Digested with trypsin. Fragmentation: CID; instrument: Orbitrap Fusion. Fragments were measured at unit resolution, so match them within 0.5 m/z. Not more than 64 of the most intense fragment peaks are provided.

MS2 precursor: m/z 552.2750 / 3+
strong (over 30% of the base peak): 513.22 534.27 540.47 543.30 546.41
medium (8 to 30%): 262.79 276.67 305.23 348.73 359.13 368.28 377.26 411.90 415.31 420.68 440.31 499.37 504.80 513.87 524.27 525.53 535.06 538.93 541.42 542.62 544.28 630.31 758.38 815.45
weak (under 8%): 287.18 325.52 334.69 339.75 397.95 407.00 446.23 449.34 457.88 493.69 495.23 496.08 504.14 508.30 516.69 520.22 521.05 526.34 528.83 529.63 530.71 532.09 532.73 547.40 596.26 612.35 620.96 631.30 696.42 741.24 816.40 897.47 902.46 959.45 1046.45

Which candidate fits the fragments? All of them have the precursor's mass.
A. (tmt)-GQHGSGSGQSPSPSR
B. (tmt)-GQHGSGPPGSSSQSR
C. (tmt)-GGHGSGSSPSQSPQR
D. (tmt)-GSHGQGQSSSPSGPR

Answer: A

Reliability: 99%
Fragment matches: 359.13 is y3; 446.23 is y4; 543.30 is y5; 630.31 is y6; 758.38 is y7; 815.45 is y8; 902.46 is y9; 959.45 is y10; 1046.45 is y11; 620.96 is y13²⁺; 287.18 is b1; 415.31 is b2; 276.67 is b3²⁺; 305.23 is b4²⁺; 696.42 is b5; 348.73 is b5²⁺; 377.26 is b6²⁺; 420.68 is b7²⁺; 897.47 is b8; 449.34 is b8²⁺; 513.22 is b9²⁺; 534.27 is b3-H2O; 411.90 is b7-H2O²⁺; 440.31 is b8-H2O²⁺; 546.41 is p-H2O³⁺; 544.28 is y5 iso1; 631.30 is y6 iso1; 816.40 is y8 iso1